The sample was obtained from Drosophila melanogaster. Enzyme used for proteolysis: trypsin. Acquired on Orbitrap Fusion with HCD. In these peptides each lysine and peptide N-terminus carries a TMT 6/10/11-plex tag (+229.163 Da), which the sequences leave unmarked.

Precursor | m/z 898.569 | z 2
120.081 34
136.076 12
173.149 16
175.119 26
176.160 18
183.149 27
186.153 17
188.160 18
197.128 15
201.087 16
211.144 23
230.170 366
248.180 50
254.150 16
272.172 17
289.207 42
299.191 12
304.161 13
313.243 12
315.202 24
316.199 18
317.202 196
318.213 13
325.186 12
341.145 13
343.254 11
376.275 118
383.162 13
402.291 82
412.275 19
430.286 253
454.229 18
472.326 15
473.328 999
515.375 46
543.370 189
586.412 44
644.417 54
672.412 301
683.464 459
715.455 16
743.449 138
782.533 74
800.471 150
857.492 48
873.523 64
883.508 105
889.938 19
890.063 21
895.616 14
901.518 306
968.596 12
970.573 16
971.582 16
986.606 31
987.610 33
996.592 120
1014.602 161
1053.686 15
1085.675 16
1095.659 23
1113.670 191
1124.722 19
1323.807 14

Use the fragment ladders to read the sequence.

Precursor at m/z 898.569 and 2+, hence neutral mass 1795.123 Da.

The y series goes from the C-terminus, and its starting value is water plus a proton (19.018):
y1 376.275: +357.257 = K(+229.16)
y2 473.328: +97.053 = P
y3 586.412: +113.084 = L/I
y4 683.464: +97.052 = P
y5 782.533: +99.069 = V
y6 895.616: +113.083 = L/I
y8 1053.686: +158.070 = a gap that could be A + S, or G + T
y9 1124.722: +71.036 = A
Last y ion to MH+: 671.41 = a gap (residues unknown)

b ions read from the N-terminal end; the starting point is a proton (1.007):
b1 317.202: +316.195 = S with the terminal +229.16
b2 430.286: +113.084 = L/I
b3 543.370: +113.084 = L/I
b4 672.412: +129.042 = E
b5 743.449: +71.037 = A
b6 800.471: +57.022 = G
b7 901.518: +101.047 = T
b8 1014.602: +113.084 = L/I
b9 1113.670: +99.068 = V
b11 1323.807: +210.137 = a gap that could be L/I + P
Beyond the last b ion, up to the whole peptide (MH+, less water): 454.31 = a gap that could be K(+229.16) + P

The peptide that matches is SLLEAGTIVPLPK, with a calculated mass of 1795.122 Da. Note that the steps do not separate L from I.

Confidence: 99%
Ion assignments: {"y1 +K": 376.275, "y2 +P": 473.328, "y3 +L": 586.412, "y4 +P": 683.464, "y5 +V": 782.533, "y6 +I": 895.616, "y8 +GT": 1053.686, "y9 +A": 1124.722, "b1 +S": 317.202, "b2 +L": 430.286, "b3 +L": 543.370, "b4 +E": 672.412, "b5 +A": 743.449, "b6 +G": 800.471, "b7 +T": 901.518, "b8 +I": 1014.602, "b9 +V": 1113.670, "b11 +PL": 1323.807, "b2-18": 412.275, "b7-18": 883.508, "b8-18": 996.592, "b9-18": 1095.659, "a1": 289.207, "a2": 402.291, "a3": 515.375, "a4": 644.417, "a5": 715.455, "a7": 873.523, "a8": 986.606, "a9": 1085.675, "PL-28 internal": 183.149, "VP internal": 197.128, "EA internal": 201.087, "PL internal": 211.144, "whole tag": 230.170, "a8+i": 987.610}